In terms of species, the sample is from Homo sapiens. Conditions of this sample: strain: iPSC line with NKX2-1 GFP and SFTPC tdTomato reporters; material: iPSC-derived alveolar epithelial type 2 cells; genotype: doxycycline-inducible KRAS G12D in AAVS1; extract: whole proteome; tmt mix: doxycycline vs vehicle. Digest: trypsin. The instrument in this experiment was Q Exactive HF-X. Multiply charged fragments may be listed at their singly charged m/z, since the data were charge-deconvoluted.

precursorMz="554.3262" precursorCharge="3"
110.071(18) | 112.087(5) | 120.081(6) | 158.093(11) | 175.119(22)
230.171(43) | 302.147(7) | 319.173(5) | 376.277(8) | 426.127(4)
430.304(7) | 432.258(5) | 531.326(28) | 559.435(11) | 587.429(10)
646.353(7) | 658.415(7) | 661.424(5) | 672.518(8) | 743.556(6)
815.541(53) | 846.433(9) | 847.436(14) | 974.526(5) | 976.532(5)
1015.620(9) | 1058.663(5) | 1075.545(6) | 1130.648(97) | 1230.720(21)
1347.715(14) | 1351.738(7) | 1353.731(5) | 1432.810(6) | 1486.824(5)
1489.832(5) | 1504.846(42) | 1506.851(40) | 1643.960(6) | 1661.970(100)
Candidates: {"(tmt)-K(tmt)LDAEDVIGSR": "very strong, 99%"}
Modified residues: a TMT 6/10/11-plex tag on the N-terminus and a TMT 6/10/11-plex tag on K1; Theoretical neutral mass: 1659.9561 Da; Share of listed intensity explained: 49%; Cleavages seen: 7 of 10; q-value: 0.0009; Species: Homo sapiens
Peak identities: 112.087 imm(R-NH3); 158.093 y1-NH3; 175.119 y1; 230.171 tag ion; 302.147 y3-NH3; 319.173 y3; 432.258 y4; 531.326 y5; 559.435 a1; 587.429 b1; 646.353 y6; 672.518 a2; 815.541 b3; 846.433 y8; 1015.620 b5; 1130.648 b6